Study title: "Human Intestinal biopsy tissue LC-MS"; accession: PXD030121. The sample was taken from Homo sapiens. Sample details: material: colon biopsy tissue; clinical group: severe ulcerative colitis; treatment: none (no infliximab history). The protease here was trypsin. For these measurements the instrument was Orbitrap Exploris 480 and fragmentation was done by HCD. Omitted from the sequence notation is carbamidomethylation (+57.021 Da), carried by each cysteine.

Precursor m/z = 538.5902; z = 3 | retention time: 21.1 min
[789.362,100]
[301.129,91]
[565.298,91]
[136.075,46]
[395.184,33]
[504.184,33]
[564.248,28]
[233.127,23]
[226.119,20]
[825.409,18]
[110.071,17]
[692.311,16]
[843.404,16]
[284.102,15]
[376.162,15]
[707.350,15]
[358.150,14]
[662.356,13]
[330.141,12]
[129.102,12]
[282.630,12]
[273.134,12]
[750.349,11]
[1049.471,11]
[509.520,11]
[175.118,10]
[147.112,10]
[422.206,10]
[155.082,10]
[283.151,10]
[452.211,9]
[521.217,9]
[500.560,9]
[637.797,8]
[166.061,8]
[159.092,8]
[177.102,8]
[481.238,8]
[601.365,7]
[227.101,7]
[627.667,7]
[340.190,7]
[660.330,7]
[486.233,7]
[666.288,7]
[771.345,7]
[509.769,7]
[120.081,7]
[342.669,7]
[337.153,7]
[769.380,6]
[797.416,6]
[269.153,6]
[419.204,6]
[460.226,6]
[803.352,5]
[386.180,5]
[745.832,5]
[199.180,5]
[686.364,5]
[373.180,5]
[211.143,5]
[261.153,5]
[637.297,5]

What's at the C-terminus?
Serine, i.e. S.

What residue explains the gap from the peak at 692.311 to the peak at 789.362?
The separation is 97.051, consistent with proline (P) at residue mass 97.053.

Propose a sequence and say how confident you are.
LPEPQPYPGAPHHSS 90%

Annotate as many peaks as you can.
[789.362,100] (y8)
[301.129,91] (?)
[565.298,91] (b5)
[136.075,46] (Imm-Y)
[395.184,33] (y8^2+)
[504.184,33] (?)
[564.248,28] (y5)
[233.127,23] (?)
[226.119,20] (PQ internal)
[825.409,18] (b7)
[110.071,17] (Imm-H)
[692.311,16] (y7)
[843.404,16] (?)
[284.102,15] (?)
[376.162,15] (?)
[707.350,15] (?)
[358.150,14] (?)
[662.356,13] (b6)
[330.141,12] (y3)
[129.102,12] (?)
[282.630,12] (y5^2+)
[273.134,12] (?)
[750.349,11] (?)
[1049.471,11] (y10)
[509.520,11] (?)
[175.118,10] (?)
[147.112,10] (?)
[422.206,10] (?)
[155.082,10] (PG internal)
[283.151,10] (?)
[452.211,9] (PEPQ internal)
[521.217,9] (?)
[500.560,9] (?)
[637.797,8] (y12^2+)
[166.061,8] (?)
[159.092,8] (?)
[177.102,8] (?)
[481.238,8] (?)
[601.365,7] (?)
[227.101,7] (PE internal)
[627.667,7] (?)
[340.190,7] (b3)
[660.330,7] (?)
[486.233,7] (PQPY internal)
[666.288,7] (?)
[771.345,7] (y8-H2O)
[509.769,7] (?)
[120.081,7] (?)
[342.669,7] (?)
[337.153,7] (?)
[769.380,6] (?)
[797.416,6] (a7)
[269.153,6] (?)
[419.204,6] (?)
[460.226,6] (PGAPH internal)
[803.352,5] (?)
[386.180,5] (y8-H2O^2+)
[745.832,5] (?)
[199.180,5] (?)
[686.364,5] (?)
[373.180,5] (?)
[211.143,5] (b2)
[261.153,5] (?)
[637.297,5] (?)

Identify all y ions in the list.
y3, y5, y7, y8, y10 and y12.

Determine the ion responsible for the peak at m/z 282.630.
You are looking at y5^2+ at m/z 282.630, which corresponds to the last 5 residues (PHHSS), charge 2+.

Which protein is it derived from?
Collagen alpha-1(XVIII) chain (COL18A1, P39060), residues 1543 to 1557.

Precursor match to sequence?
Computed m/z 538.5951, giving -9.1 ppm error.